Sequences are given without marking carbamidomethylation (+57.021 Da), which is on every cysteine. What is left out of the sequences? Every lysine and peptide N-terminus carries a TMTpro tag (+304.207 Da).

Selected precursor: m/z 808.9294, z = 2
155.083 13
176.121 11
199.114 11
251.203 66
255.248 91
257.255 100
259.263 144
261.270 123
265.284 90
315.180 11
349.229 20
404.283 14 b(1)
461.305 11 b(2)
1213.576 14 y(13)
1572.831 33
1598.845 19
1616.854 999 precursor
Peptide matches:
* VGPGAGEAATPETR (confidence 0.60)
Observed mass: 1615.844 Da

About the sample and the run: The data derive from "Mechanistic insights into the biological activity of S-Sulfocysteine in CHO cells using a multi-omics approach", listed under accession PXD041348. Taxon: Cricetulus griseus. Sample conditions: run type: fraction series; strain: CHO-K1 GS; material: cells; extract: tryptic peptides, high pH reversed-phase fraction; fraction: fraction 1. The proteins were cleaved with trypsin. Instrument = timsTOF Pro.